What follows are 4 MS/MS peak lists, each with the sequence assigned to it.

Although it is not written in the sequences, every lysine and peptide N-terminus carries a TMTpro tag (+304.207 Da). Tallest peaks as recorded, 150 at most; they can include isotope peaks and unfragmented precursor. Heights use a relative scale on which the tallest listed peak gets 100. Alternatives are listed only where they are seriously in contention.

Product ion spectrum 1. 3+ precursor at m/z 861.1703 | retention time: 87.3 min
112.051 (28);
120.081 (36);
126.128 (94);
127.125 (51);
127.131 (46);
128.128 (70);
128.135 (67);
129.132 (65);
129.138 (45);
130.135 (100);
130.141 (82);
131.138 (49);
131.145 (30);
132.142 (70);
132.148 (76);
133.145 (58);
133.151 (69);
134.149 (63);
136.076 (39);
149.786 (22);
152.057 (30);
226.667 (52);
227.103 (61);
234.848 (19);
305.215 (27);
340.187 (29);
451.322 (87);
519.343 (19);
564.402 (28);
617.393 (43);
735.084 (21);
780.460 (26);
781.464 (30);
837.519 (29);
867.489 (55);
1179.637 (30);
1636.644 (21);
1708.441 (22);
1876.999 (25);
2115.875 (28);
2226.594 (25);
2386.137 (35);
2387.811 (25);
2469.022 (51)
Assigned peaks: y1 +K = 451.322, y2 +L = 564.402, y4 +SW = 837.519, b3 +ALQ = 617.393, b4 +Y = 780.460, b5 +S = 867.489, b9 = 1179.637, int. IPE = 340.187, imm(Y) = 136.076, intact tag = 305.215, tag reporter = 126.128, tag reporter = 127.125, tag reporter = 127.131, tag reporter = 128.128, tag reporter = 128.135, tag reporter = 129.132, tag reporter = 129.138, tag reporter = 130.135, tag reporter = 130.141, tag reporter = 131.138, tag reporter = 131.145, tag reporter = 132.142, tag reporter = 132.148, tag reporter = 133.145, tag reporter = 133.151, tag reporter = 134.149
Top candidate: ALQYSPSAGIPELLSWLK
P(correct): 0.90
Matched intensity: 72%
Bonds covered: 7 of 17

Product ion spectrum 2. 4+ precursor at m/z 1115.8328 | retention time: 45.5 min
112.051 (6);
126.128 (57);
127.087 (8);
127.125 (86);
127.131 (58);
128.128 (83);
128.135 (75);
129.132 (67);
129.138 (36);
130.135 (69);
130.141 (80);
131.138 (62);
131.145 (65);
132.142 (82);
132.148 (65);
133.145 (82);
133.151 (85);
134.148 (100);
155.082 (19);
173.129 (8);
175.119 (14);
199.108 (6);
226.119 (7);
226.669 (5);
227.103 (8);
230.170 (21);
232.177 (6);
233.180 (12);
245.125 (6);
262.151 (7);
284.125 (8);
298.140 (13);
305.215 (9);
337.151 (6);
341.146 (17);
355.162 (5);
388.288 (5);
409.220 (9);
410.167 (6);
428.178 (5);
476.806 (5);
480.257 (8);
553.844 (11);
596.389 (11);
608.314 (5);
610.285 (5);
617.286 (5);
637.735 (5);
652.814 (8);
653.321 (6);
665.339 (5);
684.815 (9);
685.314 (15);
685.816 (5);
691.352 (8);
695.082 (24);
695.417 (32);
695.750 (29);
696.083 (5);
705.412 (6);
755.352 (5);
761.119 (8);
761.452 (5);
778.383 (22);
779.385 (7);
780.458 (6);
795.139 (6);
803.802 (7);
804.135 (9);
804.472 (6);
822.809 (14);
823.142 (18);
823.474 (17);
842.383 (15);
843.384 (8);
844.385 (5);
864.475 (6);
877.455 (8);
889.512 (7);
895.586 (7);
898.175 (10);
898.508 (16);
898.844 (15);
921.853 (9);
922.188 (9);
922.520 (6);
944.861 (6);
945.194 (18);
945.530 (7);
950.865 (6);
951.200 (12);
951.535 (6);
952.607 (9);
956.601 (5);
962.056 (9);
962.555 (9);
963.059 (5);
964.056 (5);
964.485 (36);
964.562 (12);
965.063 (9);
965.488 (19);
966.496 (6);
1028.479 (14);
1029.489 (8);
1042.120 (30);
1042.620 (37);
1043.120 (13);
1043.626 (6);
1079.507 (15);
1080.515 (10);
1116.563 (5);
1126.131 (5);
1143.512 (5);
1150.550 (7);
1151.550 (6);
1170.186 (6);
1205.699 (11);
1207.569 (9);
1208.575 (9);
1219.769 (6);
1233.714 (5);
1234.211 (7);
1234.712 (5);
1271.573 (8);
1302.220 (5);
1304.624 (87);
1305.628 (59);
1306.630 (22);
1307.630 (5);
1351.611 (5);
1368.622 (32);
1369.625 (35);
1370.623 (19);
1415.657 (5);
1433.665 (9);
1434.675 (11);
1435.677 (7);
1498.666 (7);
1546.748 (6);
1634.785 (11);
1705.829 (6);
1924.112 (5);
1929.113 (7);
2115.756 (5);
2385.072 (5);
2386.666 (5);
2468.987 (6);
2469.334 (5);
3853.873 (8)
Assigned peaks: y1 +R = 175.119, y2 +S = 262.151, y3 +F = 409.220, y4 +A = 480.257, y5 +Q = 608.314, y6 +M(ox) = 755.352, y7 +S = 842.383, y9 +SV = 1028.479, y10 +D = 1143.512, y12 +GA = 1271.573, y13 +P = 1368.622, y13++ = 684.815, b3 +GTK = 895.586, b4 +G = 952.607, b4++ = 476.806, b6++ +PG = 553.844, b7 +I = 1219.769, b11+++ = 637.735, b13++ +GD = 1042.120, b13+++ = 695.082, b15+++ +PT = 761.119, b17+++ +GA = 803.802, b18++ +G = 1233.714, b18+++ = 822.809, b20+++ +PE = 898.175, b21+++ +A = 921.853, b22+++ +S = 950.865, y2-NH3 = 245.125, y6-CH4SO = 691.352, y7-CH4SO = 778.383, y8-CH4SO = 877.455, y9-CH4SO = 964.485, y10-CH4SO = 1079.507, y11-CH4SO = 1150.550, y12-CH4SO = 1207.569, y13-CH4SO = 1304.624, y13-CH4SO++ = 652.814, y14-CH4SO = 1433.665, y15-CH4SO = 1546.748, int. AGP = 226.119, int. GPE = 284.125, int. PEA = 298.140, int. PGAD = 341.146, int. AGPE = 355.162, int. PGADS = 428.178, intact tag = 305.215, tag reporter = 126.128, tag reporter = 127.125, tag reporter = 127.131, tag reporter = 128.128, tag reporter = 128.135, tag reporter = 129.132, tag reporter = 129.138, tag reporter = 130.135, tag reporter = 130.141, tag reporter = 131.138, tag reporter = 131.145, tag reporter = 132.142, tag reporter = 132.148, tag reporter = 133.145, tag reporter = 133.151, tag reporter = 134.148, y13-CH4SO++ isotope = 653.321, y13++ isotope = 685.314, y13++ 2nd isotope = 685.816, b13+++ isotope = 695.417, b13+++ 2nd isotope = 695.750, b13+++ 3rd isotope = 696.083, b15+++ isotope = 761.452, y7-CH4SO isotope = 779.385, b17+++ isotope = 804.135, b17+++ 2nd isotope = 804.472, b18+++ isotope = 823.142, b18+++ 2nd isotope = 823.474, y7 isotope = 843.384, y7 2nd isotope = 844.385, b20+++ isotope = 898.508, b20+++ 2nd isotope = 898.844, b21+++ isotope = 922.188, b21+++ 2nd isotope = 922.520, b22+++ isotope = 951.200, b22+++ 2nd isotope = 951.535, y9-CH4SO isotope = 965.488, y9-CH4SO 2nd isotope = 966.496, y9 isotope = 1029.489, b13++ isotope = 1042.620, b13++ 2nd isotope = 1043.120, b13++ 3rd isotope = 1043.626, y10-CH4SO isotope = 1080.515, y11-CH4SO isotope = 1151.550, y12-CH4SO isotope = 1208.575, b18++ isotope = 1234.211, b18++ 2nd isotope = 1234.712, y13-CH4SO isotope = 1305.628, y13-CH4SO 2nd isotope = 1306.630, y13-CH4SO 3rd isotope = 1307.630, y13 isotope = 1369.625, y13 2nd isotope = 1370.623, y14-CH4SO isotope = 1434.675, y14-CH4SO 2nd isotope = 1435.677
Top candidate: GTKGPGITGTKGDPTGAGPEASLEPGADSVSM(ox)QAFSR
P(correct): 0.99
Matched intensity: 86%
Bonds covered: 23 of 36

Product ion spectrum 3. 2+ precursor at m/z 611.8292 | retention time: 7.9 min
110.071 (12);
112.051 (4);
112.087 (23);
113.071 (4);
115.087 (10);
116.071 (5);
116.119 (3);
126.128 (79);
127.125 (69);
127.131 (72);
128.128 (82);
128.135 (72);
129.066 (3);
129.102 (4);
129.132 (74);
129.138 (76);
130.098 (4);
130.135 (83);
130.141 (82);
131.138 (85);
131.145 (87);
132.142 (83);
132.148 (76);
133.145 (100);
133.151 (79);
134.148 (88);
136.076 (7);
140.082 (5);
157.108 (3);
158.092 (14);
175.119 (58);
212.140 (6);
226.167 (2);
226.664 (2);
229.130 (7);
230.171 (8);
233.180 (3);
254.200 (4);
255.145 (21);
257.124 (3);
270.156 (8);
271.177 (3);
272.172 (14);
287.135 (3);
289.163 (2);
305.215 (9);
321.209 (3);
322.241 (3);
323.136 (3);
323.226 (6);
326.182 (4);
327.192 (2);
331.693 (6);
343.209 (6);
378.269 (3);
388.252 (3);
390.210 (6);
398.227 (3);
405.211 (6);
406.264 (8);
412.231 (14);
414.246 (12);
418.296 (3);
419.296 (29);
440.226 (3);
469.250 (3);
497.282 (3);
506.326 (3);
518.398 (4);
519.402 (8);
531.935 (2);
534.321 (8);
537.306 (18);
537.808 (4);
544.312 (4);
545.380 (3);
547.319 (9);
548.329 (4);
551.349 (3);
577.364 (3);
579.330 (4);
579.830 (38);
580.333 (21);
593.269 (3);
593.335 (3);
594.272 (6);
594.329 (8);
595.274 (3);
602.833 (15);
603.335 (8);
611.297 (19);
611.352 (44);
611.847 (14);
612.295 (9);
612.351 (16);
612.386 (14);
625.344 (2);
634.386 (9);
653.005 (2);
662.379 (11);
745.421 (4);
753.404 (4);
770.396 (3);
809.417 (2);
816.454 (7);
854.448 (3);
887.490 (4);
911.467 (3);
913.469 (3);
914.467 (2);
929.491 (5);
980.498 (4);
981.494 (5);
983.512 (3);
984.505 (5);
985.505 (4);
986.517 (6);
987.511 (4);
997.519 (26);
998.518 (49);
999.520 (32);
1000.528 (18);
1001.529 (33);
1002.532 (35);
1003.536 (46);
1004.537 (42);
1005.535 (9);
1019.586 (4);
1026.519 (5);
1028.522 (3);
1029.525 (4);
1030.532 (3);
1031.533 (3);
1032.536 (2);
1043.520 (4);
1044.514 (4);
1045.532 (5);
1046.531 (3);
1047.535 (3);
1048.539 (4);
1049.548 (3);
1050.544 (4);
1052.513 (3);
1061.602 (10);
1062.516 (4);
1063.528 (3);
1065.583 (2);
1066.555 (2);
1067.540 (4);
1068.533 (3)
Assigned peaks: y1 +R = 175.119, y2 +P = 272.172, y3 +A = 343.209, y4 +A = 414.246, b1 +T = 406.264, b2 +Q = 534.321, b3 +Q = 662.379, b4 +M(ox) = 809.417, b7 +AAP = 1048.539, y1-H2O = 157.108, y1-NH3 = 158.092, y2-NH3 = 255.145, y3-NH3 = 326.182, y5-CH4SO = 497.282, y6-CH4SO = 625.344, y7-CH4SO = 753.404, b4-CH4SO = 745.421, b5-CH4SO = 816.454, b6-CH4SO = 887.490, a1 = 378.269, a2 = 506.326, a3 = 634.386, precursor-CH4SO++ = 579.830, imm(R-NH3) = 112.087, intact tag = 305.215, tag reporter = 126.128, tag reporter = 127.125, tag reporter = 127.131, tag reporter = 128.128, tag reporter = 128.135, tag reporter = 129.132, tag reporter = 129.138, tag reporter = 130.135, tag reporter = 130.141, tag reporter = 131.138, tag reporter = 131.145, tag reporter = 132.142, tag reporter = 132.148, tag reporter = 133.145, tag reporter = 133.151, tag reporter = 134.148, precursor-CH4SO++ isotope = 580.333, b7 isotope = 1049.548, b7 2nd isotope = 1050.544
Top candidate: TQQM(ox)AAPR
P(correct): 0.99
Matched intensity: 65%
Bonds covered: 7 of 7

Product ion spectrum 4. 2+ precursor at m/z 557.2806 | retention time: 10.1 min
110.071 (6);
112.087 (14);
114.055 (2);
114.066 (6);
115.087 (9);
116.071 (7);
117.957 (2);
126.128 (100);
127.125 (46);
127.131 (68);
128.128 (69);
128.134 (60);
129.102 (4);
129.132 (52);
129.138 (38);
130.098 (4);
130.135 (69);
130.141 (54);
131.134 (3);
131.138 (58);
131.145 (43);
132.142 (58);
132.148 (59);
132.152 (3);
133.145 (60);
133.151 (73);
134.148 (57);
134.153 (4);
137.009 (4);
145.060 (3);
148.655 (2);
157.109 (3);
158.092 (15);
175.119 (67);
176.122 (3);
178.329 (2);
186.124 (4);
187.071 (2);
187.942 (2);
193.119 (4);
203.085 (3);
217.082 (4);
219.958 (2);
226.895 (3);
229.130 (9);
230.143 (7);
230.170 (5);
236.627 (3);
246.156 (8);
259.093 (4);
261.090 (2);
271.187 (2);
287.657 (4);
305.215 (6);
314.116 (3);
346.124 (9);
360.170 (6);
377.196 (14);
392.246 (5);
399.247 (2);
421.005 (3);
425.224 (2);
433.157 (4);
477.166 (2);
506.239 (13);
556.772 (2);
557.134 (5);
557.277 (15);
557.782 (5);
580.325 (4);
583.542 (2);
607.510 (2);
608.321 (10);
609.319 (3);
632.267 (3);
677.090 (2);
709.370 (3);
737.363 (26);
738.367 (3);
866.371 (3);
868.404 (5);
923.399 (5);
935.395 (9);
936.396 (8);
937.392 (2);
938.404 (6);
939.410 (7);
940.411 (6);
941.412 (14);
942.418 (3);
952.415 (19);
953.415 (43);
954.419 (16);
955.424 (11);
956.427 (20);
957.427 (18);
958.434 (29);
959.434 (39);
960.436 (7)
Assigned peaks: y1 +R = 175.119, y2 +A = 246.156, y3 +M = 377.196, y4 +E = 506.239, b1 +S = 392.246, b3 +SE = 608.321, b4 +E = 737.363, b5 +M = 868.404, y1-H2O = 157.109, y1-NH3 = 158.092, y2-NH3 = 229.130, y3-NH3 = 360.170, a3 = 580.325, a4 = 709.370, precursor++ = 557.277, int. SEE = 346.124, int. SEEM = 477.166, imm(R-NH3) = 112.087, intact tag = 305.215, tag reporter = 126.128, tag reporter = 127.125, tag reporter = 127.131, tag reporter = 128.128, tag reporter = 128.134, tag reporter = 129.132, tag reporter = 129.138, tag reporter = 130.135, tag reporter = 130.141, tag reporter = 131.134, tag reporter = 131.138, tag reporter = 131.145, tag reporter = 132.142, tag reporter = 132.148, tag reporter = 132.152, tag reporter = 133.145, tag reporter = 133.151, tag reporter = 134.148, tag reporter = 134.153, y1 isotope = 176.122, precursor++ isotope = 557.782, b3 isotope = 609.319, b4 isotope = 738.367
Top candidate: SSEEMAR
P(correct): 0.95
Matched intensity: 75%
Bonds covered: 5 of 6

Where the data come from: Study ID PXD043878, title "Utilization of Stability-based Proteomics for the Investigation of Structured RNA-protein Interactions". Sample: Homo sapiens. Recorded for this sample: strain: LNCaP; material: nuclear lysate. Proteins were proteolysed with trypsin. Acquired on Orbitrap Exploris 480 with HCD.